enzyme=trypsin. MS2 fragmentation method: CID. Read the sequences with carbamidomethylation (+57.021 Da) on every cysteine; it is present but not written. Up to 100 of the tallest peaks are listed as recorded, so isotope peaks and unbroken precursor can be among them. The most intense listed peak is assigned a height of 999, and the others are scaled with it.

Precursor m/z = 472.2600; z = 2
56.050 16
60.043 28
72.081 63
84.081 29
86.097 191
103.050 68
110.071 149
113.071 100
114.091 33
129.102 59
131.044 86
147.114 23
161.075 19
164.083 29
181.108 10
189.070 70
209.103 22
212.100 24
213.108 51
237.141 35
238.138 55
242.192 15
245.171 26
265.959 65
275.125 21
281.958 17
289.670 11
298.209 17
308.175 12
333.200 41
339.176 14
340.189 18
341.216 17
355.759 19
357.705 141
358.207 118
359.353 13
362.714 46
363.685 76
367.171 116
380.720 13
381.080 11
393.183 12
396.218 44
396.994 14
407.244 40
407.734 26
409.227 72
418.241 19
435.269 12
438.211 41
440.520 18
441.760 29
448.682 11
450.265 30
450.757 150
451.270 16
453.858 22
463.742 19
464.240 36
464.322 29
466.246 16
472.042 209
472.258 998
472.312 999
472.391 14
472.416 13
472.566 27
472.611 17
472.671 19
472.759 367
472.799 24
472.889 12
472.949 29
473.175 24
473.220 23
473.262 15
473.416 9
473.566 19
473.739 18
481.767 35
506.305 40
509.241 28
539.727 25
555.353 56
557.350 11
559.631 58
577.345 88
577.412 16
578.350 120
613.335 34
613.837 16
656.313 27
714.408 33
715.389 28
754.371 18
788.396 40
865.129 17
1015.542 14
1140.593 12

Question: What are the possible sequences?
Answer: (carb)-SVHAAFIR
Probability correct: 90%
Could also be: none in contention

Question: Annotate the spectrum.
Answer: 472.258 (precursor²⁺), 86.097 (immonium L/I), 110.071 (immonium H), 357.705 (y6²⁺), 358.207 (y6²⁺ isotope), 367.171 (b3), 577.345 (y5), 131.044 (b1), 103.050 (a1), 72.081 (immonium V), 438.211 (b4), 407.244 (y7²⁺), 506.305 (y4), 714.408 (y6), 509.241 (b5), 656.313 (b6), 212.100 (b2-H2O), 418.241 (y3-NH3), 463.742 (precursor-NH3²⁺), 339.176 (a3), 435.269 (y3)

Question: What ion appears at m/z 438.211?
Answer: The peak at m/z 438.211 belongs to b4, i.e. the first 4 residues (SVHA), charge 1+.

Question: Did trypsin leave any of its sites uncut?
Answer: No missed sites.

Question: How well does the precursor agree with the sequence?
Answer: The mass error is +2.0 ppm, as the calculated m/z is 472.2591.